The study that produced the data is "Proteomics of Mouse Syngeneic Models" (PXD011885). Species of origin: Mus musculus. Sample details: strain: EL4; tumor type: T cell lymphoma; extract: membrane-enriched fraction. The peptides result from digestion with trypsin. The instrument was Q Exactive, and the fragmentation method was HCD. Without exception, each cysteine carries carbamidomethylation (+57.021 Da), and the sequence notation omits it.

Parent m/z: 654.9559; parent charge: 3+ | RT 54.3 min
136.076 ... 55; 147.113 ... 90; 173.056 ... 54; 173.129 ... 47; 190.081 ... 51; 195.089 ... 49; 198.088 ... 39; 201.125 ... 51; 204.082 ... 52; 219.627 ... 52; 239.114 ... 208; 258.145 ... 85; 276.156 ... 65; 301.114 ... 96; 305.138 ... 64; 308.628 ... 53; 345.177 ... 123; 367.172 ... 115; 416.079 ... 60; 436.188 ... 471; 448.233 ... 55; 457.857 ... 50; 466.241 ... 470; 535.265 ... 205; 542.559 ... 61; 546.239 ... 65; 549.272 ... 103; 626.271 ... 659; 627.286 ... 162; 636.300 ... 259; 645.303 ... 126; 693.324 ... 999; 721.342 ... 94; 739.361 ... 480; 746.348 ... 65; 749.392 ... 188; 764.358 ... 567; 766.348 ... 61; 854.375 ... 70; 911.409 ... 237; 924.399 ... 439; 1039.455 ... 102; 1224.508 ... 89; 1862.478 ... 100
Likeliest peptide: HTQVCIN[Deamidated]GQCAGSICEK [confident]
PTMs: deamidation on N7
Formula: C77H127N25O29S3
Mass error: +3.3 ppm
Share of listed intensity explained: 80%
Backbone bonds with an ion: 15 of 16
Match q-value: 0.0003
Species: Mus musculus
Peak labels: 147.11: y1+, 276.16: y2+, 436.19: y3+, 549.27: y4+, 636.30: y5+, 693.32: y6+, 764.36: y7+, 924.40: y8+, 1224.51: y11+, 239.11: b2+, 367.17: b3+, 466.24: b4+, 626.27: b5+, 739.36: b6+, 854.38: b7+, 911.41: b8+, 1039.46: b9+, 258.15: y2-H2O+, 746.35: y7-H2O+, 546.24: y10-H2O++, 448.23: b4-H2O+, 721.34: b6-H2O+, 173.06: internal N[Deamidated]G, 173.13: internal SI-CO, 201.13: internal SI, 301.11: internal N[Deamidated]GQ